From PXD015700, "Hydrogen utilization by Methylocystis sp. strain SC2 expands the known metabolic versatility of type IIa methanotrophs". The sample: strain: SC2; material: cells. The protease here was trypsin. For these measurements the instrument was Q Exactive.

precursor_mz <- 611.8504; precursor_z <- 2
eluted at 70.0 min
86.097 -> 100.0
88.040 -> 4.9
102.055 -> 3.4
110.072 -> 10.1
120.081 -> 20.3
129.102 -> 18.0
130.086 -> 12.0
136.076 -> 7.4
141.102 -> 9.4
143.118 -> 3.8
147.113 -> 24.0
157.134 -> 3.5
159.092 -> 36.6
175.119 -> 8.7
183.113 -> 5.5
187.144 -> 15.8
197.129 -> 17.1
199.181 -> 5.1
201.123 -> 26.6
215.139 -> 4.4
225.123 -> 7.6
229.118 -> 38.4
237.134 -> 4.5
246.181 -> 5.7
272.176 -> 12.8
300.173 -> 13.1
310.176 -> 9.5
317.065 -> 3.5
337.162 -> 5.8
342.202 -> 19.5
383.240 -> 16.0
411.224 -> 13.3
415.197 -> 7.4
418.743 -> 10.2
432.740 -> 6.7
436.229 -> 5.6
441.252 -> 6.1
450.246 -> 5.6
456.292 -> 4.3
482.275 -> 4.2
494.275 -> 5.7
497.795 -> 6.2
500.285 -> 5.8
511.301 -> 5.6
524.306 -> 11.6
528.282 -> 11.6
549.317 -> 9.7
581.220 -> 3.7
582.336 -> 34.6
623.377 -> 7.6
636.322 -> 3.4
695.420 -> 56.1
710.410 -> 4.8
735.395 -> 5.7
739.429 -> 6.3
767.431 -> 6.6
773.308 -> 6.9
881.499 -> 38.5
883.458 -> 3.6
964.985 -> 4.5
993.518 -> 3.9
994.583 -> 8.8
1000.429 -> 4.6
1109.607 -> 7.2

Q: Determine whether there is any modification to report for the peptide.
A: No, none.

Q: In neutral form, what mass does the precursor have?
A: The calculation (m/z − 1.00728) × 2 returns 1221.686 Da.

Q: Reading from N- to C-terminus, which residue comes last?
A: K (lysine).

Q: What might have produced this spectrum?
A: LDLWLAQHVK (99%)

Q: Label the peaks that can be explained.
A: {"y(1)": 147.113, "y(2)": 246.181, "y(3)": 383.240, "y(4)": 511.301, "y(5)": 582.336, "y(6)": 695.420, "y(7)": 881.499, "y(7)++": 441.252, "y(8)": 994.583, "y(8)++": 497.795, "y(9)": 1109.607, "b(2)": 229.118, "b(3)": 342.202, "b(4)": 528.282, "y(1)-H2O": 129.102, "y(1)-NH3": 130.086, "y(4)-NH3": 494.275, "y(7)-NH3++": 432.740, "a(2)": 201.123, "a(4)": 500.285, "HV internal": 237.134, "LW-CO internal": 272.176, "LW internal": 300.173, "AQH internal": 337.162, "DLW internal": 415.197, "AQHV internal": 436.229, "LAQH internal": 450.246, "Imm-L/I": 86.097, "Imm-D": 88.040, "Imm-H": 110.072, "Imm-W": 159.092}

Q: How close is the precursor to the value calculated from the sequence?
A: The deviation from the calculated m/z of 611.8508 is -0.6 ppm.

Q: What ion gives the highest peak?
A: m/z: 86.097 | Ion: Imm-L/I | Description: the immonium ion of leucine or isoleucine